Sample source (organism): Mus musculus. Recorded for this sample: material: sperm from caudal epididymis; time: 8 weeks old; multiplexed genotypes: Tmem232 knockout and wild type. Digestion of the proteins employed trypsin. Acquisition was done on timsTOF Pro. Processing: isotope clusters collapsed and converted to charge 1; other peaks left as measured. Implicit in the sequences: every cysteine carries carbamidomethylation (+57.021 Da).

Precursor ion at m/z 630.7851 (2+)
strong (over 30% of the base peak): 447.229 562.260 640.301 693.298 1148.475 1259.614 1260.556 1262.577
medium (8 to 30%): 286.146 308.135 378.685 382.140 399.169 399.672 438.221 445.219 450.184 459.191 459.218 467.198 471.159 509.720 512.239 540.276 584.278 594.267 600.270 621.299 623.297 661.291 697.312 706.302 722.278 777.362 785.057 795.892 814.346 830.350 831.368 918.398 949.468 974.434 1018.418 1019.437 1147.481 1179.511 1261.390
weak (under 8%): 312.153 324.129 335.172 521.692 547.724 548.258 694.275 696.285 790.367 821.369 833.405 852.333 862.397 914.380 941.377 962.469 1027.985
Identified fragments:
- 1260.556: parent
- 447.229: y4
- 693.298: y6
- 562.260: y5
- 830.350: y7
- 814.346: b7
- 1147.481: y10
- 1018.418: y9
- 509.720: y9²⁺
- 459.191: y8²⁺
Top hit: IETSHMDGTNR
Confidence in the match: very strong, 99%
Other contenders: none close
Modified residues: none; Calculated mass: 1259.5564 Da; Precursor mass error: -0.6 ppm; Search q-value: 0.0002; Taxon: Mus musculus